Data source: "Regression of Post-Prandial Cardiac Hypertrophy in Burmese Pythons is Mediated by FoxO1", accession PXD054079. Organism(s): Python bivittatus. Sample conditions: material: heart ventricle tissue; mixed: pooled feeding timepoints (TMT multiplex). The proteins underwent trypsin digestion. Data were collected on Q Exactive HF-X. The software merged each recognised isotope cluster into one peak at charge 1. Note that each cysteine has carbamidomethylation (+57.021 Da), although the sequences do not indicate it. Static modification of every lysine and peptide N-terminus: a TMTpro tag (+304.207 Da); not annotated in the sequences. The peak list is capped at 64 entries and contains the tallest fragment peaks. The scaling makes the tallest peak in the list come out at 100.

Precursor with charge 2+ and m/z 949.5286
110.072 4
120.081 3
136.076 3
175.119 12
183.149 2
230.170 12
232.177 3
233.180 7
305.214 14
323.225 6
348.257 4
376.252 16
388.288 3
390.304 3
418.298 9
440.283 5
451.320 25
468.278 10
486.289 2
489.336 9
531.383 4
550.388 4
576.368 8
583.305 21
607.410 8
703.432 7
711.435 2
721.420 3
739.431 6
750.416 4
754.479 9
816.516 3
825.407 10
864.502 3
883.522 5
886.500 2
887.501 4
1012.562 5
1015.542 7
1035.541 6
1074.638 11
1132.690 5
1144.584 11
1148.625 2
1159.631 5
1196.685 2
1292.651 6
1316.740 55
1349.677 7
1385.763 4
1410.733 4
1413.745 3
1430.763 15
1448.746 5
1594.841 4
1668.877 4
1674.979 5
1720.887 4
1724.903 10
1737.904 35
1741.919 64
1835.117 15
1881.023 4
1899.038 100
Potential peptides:
1) ALSYFEEFGVK | secure
PTMs: only the fixed ones
Formula: C78[13C]14H138N14[15N]4O24
Monoisotopic mass: 1897.0482 Da
Share of listed intensity explained: 23%
Backbone bonds with an ion: 10 of 10
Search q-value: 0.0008
Protein: Neuroblastoma-amplified sequence (LOC103067880, A0A9F2R971)
Protein positions: 1224-1234
Labelled peaks:
immonium F 120.081
immonium Y 136.076
cleaved tag 305.214
a1 348.257
b1 376.252
y1 451.320
b2 489.336
y2 550.388
b3 576.368
y3 607.410
a4 711.435
b4-H2O 721.420
b4 739.431
y4 754.479
y5 883.522
b5 886.500
y6 1012.562
b6 1015.542
b7 1144.584
y7 1159.631